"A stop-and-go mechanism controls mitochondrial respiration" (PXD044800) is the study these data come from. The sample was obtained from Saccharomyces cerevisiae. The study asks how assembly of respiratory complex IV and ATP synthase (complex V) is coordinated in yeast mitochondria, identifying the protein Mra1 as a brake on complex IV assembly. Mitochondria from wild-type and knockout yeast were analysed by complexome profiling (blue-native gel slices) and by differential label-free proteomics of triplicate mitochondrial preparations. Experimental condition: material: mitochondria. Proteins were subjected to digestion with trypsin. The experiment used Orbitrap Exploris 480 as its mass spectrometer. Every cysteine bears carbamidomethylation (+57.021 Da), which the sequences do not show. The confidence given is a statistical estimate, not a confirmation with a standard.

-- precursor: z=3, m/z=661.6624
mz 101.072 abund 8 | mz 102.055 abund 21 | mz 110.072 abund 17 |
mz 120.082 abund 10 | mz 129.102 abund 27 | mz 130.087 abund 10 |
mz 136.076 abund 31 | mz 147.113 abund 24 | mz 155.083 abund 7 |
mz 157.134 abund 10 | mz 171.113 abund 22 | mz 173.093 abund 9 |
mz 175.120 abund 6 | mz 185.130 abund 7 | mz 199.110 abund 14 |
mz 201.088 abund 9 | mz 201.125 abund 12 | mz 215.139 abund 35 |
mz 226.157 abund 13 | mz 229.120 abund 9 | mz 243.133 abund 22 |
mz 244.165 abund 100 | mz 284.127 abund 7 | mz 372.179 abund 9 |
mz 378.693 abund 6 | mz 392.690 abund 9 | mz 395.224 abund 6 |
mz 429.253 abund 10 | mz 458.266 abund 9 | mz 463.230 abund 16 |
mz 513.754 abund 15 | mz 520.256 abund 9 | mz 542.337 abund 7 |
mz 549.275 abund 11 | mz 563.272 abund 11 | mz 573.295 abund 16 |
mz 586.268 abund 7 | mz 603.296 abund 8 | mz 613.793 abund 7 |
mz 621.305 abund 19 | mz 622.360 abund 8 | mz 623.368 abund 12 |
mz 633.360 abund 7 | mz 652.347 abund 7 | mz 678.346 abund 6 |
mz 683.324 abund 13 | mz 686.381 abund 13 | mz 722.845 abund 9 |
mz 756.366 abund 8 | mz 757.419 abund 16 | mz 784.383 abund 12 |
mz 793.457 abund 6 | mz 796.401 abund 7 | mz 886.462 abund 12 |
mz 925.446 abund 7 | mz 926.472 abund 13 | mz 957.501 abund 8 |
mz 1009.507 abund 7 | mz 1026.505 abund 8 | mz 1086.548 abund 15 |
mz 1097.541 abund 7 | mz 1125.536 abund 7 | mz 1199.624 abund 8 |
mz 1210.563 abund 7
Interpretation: TPGEVHYIEAEALDVDPK
Confidence: 0.99
Could also be: -
Modifications: none
Formula: C88H135N21O31
Intensity explained: 63%
Source protein: External NADH-ubiquinone oxidoreductase 2, mitochondrial (NDE2, Q07500)
Residues the ladder does not order: T1-P2, G3-H6, V15-D16
Assigned peaks: Imm-E (102.055); Imm-H (110.072); y1-NH3 (130.087); Imm-Y (136.076); y1 (147.113); int(PG) (155.083); int(AL-CO) (157.134); a2 (171.113); int(EA-CO) (173.093); int(AL) (185.130); b2 (199.110); int(EA) (201.088); int(EV-CO) (201.125); y2-H2O (226.157); int(EV) (229.120); y2 (244.165); int(PGE) (284.127); b7(2+) (392.690); y4 (458.266); b9(2+) (513.754); int(PGEVH) (520.256); b10(2+) (549.275); y5 (573.295); b6-H2O (603.296); b11(2+) (613.793); b6 (621.305); int(PGEVHY) (683.324); y6 (686.381); y7 (757.419); y8 (886.462); y9 (957.501); b9 (1026.505); y10 (1086.548); b10 (1097.541); y11 (1199.624)